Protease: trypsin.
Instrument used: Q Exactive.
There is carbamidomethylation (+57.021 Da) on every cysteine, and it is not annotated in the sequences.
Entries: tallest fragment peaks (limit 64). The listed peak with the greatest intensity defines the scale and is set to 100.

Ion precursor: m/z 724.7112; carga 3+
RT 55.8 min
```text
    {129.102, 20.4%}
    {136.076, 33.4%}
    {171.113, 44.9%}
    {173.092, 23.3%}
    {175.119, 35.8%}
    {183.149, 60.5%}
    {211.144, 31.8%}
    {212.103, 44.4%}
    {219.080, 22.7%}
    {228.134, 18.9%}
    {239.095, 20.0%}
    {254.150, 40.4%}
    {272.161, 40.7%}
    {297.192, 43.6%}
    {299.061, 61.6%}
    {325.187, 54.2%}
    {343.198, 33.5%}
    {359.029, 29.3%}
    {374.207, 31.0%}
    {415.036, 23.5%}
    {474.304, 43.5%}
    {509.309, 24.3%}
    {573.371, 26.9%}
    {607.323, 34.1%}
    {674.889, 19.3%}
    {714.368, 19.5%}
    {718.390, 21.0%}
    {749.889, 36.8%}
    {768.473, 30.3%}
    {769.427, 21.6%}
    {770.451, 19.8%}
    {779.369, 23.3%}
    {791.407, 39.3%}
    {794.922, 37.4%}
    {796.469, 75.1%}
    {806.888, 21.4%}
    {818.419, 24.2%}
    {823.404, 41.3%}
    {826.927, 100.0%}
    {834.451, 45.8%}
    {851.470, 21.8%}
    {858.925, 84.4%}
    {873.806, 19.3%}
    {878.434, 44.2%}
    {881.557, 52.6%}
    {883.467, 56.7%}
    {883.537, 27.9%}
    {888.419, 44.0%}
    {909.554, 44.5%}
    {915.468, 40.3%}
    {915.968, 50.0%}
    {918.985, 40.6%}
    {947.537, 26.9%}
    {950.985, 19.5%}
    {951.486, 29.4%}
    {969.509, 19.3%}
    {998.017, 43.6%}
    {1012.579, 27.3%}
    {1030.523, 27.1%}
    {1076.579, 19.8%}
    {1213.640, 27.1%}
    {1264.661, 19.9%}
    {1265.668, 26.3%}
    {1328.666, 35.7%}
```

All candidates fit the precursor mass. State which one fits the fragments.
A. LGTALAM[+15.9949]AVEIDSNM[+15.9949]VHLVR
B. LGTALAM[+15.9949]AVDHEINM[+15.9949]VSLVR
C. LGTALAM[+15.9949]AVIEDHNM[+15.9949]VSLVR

LGTALAM[+15.9949]AVDHEINM[+15.9949]VSLVR, listed as B.

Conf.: 99%
Marked peaks:
y1+ 175.119
y4+ 474.304
y5+ 573.371
y7+ 834.451
y8+ 947.537
y9+ 1076.579
y10+ 1213.640
y10++ 607.323
y11+ 1328.666
y12++ 714.368
y13++ 749.889
y14++ 823.404
y15++ 858.925
y16++ 915.468
y17++ 950.985
b2+ 171.113
b3+ 272.161
b4+ 343.198
y7-CH4SO+ 770.451
y8-CH4SO+ 883.537
y9-CH4SO+ 1012.579
y11-CH4SO+ 1264.661
y14-CH4SO++ 791.407
y15-CH4SO++ 826.927
y16-CH4SO++ 883.467
y17-CH4SO++ 918.985
b3-H2O+ 254.150
b4-H2O+ 325.187
b6-H2O+ 509.309
y16++ isotope 915.968
y17++ isotope 951.486
y11-CH4SO+ isotope 1265.668